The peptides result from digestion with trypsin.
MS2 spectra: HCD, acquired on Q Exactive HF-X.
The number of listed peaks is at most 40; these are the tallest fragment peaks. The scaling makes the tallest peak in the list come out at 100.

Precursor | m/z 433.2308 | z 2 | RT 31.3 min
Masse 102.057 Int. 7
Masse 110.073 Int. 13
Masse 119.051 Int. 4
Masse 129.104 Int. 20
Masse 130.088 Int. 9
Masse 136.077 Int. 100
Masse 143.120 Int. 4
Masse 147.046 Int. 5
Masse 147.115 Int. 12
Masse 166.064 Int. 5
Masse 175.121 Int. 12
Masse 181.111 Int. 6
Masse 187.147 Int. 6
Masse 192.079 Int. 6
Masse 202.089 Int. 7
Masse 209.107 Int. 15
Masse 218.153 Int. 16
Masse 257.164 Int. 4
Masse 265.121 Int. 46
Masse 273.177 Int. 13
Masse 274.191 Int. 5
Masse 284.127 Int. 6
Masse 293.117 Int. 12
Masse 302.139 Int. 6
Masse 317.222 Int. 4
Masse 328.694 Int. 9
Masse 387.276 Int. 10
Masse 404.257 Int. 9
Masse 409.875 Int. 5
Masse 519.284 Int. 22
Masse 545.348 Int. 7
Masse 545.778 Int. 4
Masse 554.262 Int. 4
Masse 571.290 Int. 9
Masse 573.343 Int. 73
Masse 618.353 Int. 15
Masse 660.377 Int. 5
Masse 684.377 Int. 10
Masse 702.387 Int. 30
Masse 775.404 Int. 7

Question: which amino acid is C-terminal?
That is arginine (R).

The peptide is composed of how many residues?
Residue count: 7.

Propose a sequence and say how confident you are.
  YEGEIVR, probability 0.99

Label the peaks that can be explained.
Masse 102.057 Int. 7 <imm. E>
Masse 110.073 Int. 13 <unassigned>
Masse 119.051 Int. 4 <unassigned>
Masse 129.104 Int. 20 <unassigned>
Masse 130.088 Int. 9 <unassigned>
Masse 136.077 Int. 100 <imm. Y>
Masse 143.120 Int. 4 <unassigned>
Masse 147.046 Int. 5 <unassigned>
Masse 147.115 Int. 12 <unassigned>
Masse 166.064 Int. 5 <unassigned>
Masse 175.121 Int. 12 <y1>
Masse 181.111 Int. 6 <unassigned>
Masse 187.147 Int. 6 <unassigned>
Masse 192.079 Int. 6 <unassigned>
Masse 202.089 Int. 7 <unassigned>
Masse 209.107 Int. 15 <unassigned>
Masse 218.153 Int. 16 <unassigned>
Masse 257.164 Int. 4 <y2-NH3>
Masse 265.121 Int. 46 <a2>
Masse 273.177 Int. 13 <unassigned>
Masse 274.191 Int. 5 <y2>
Masse 284.127 Int. 6 <unassigned>
Masse 293.117 Int. 12 <b2>
Masse 302.139 Int. 6 <unassigned>
Masse 317.222 Int. 4 <unassigned>
Masse 328.694 Int. 9 <unassigned>
Masse 387.276 Int. 10 <y3>
Masse 404.257 Int. 9 <unassigned>
Masse 409.875 Int. 5 <unassigned>
Masse 519.284 Int. 22 <unassigned>
Masse 545.348 Int. 7 <unassigned>
Masse 545.778 Int. 4 <unassigned>
Masse 554.262 Int. 4 <unassigned>
Masse 571.290 Int. 9 <unassigned>
Masse 573.343 Int. 73 <y5>
Masse 618.353 Int. 15 <unassigned>
Masse 660.377 Int. 5 <unassigned>
Masse 684.377 Int. 10 <y6-H2O>
Masse 702.387 Int. 30 <y6>
Masse 775.404 Int. 7 <unassigned>

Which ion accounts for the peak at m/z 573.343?
For m/z 573.343, the assignment is y5: the last 5 residues (GEIVR), charge 1+.

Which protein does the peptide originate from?
Large ribosomal subunit protein uL6 (rplF, A0AB35G0C2, Leuconostoc gelidum), residues 164 to 170; number of other genes with the same peptide: 1.